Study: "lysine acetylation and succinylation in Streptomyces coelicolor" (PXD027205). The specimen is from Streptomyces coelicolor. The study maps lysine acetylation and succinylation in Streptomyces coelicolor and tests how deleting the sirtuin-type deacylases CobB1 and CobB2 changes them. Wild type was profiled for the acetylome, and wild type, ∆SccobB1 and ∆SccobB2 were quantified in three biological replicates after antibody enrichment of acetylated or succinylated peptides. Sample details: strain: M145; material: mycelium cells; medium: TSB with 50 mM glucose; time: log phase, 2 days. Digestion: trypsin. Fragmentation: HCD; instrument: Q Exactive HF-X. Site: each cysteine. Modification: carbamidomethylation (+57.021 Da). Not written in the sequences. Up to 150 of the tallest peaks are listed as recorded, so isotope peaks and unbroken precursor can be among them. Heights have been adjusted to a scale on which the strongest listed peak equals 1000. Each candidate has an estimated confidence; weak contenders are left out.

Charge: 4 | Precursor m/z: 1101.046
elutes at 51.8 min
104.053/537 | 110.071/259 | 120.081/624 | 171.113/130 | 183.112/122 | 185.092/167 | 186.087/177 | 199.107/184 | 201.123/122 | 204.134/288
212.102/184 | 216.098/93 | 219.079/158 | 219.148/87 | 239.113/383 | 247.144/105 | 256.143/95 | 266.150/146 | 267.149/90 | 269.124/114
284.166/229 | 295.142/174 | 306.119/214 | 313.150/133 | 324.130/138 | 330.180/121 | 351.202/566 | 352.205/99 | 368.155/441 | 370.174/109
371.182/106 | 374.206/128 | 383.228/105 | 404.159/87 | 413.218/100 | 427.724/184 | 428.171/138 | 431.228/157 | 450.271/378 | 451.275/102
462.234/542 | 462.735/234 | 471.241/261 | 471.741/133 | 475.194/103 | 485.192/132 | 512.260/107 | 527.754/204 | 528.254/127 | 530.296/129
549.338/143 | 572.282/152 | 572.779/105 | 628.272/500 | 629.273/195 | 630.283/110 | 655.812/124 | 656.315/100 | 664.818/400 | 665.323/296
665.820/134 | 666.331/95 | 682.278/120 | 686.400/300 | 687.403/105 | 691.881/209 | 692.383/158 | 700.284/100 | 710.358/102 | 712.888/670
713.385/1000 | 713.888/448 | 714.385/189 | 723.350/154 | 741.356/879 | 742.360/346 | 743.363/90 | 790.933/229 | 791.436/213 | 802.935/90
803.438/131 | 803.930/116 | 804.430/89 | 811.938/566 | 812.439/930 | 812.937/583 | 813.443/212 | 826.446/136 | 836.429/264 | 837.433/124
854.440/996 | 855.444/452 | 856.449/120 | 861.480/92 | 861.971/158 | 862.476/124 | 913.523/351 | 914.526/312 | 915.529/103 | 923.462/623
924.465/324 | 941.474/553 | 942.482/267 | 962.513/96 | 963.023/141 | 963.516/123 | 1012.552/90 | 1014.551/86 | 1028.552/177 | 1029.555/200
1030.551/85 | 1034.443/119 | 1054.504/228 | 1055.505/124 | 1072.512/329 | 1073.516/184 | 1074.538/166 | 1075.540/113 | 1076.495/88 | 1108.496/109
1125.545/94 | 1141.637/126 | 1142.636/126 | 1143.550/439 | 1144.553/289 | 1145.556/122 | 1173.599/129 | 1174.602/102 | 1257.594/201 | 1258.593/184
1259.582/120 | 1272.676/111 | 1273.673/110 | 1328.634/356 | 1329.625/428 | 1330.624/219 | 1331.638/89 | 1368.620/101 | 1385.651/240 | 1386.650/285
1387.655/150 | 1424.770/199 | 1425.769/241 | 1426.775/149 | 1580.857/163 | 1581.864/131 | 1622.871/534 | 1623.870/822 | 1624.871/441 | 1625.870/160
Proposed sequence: HTEPYLLSMANAGPNTNGSQFFVTTVPTPWLDGK[+43.0058]HVVFGK (90%)
PTMs: carbamylation on K34
Chemical formula: C201H298N52O58S
Calculated mass: 4400.1688 Da
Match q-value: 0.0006
Protein match: Peptidyl-prolyl cis-trans isomerase (cypH, Q93J09)
Protein positions: 92-131
Species: Streptomyces coelicolor
Precursor neutral mass: 4400.155 Da
Assignments: y2+ = 204.13; y3+ = 351.20; y4+ = 450.27; y5+ = 549.34; y6+ = 686.40; y9+ = 1029.56; y10+ = 1142.64; y12+ = 1425.77; y12++ = 713.39; y14+ = 1623.87; y14++ = 812.44; y15++ = 861.97; y17++ = 963.02; y18++ = 1012.55; b2+ = 239.11; b3+ = 368.16; b5+ = 628.27; b6+ = 741.36; b6++ = 371.18; b7+ = 854.44; b7++ = 427.72; b8+ = 941.47; b8++ = 471.24; b9+ = 1072.51; b10+ = 1143.55; b10++ = 572.28; b11+ = 1257.59; b12+ = 1328.63; b12++ = 664.82; b13+ = 1385.65; y14-H2O++ = 803.44; y14-NH3++ = 803.93; b6-H2O+ = 723.35; b7-H2O+ = 836.43; b8-H2O+ = 923.46; b8-H2O++ = 462.23; b9-H2O+ = 1054.50; b9-H2O++ = 527.75; b10-H2O+ = 1125.55; b12-H2O++ = 655.81; b13-NH3+ = 1368.62; a7+ = 826.45; int(PT-CO) = 171.11; int(LS-H2O) = 183.11; int(AN) = 186.09; int(PT) = 199.11; int(LS) = 201.12; int(PN) = 212.10; int(NT) = 216.10; int(SM) = 219.08; int(FV-CO) = 219.15; int(FV) = 247.14; int(FF-CO) = 267.15; int(GPN) = 269.12; int(FF) = 295.14; int(PNT) = 313.15; int(GPNT) = 370.17; int(PYL) = 374.21; int(SMAN) = 404.16; imm. M = 104.05; imm. H = 110.07; imm. F = 120.08; y3+ isotope = 352.21; y4+ isotope = 451.28; b8-H2O++ isotope = 462.74; b8++ isotope = 471.74; b9-H2O++ isotope = 528.25; b10++ isotope = 572.78; b5+ isotope = 629.27; b12-H2O++ isotope = 656.32; b12++ isotope = 665.32; b12++ 2nd isotope = 665.82; y6+ isotope = 687.40; y12++ isotope = 713.89; y12++ 2nd isotope = 714.39; b6+ isotope = 742.36; b6+ 2nd isotope = 743.36; y14-NH3++ isotope = 804.43; y14++ isotope = 812.94; y14++ 2nd isotope = 813.44; b7-H2O+ isotope = 837.43; b7+ isotope = 855.44; b7+ 2nd isotope = 856.45; y15++ isotope = 862.48; b8-H2O+ isotope = 924.47; b8+ isotope = 942.48; y9+ isotope = 1030.55; b9-H2O+ isotope = 1055.51; b9+ isotope = 1073.52; b10+ isotope = 1144.55; b10+ 2nd isotope = 1145.56; b11+ isotope = 1258.59; b13+ isotope = 1386.65; b13+ 2nd isotope = 1387.66; y12+ isotope = 1426.78; y14+ isotope = 1624.87; y14+ 2nd isotope = 1625.87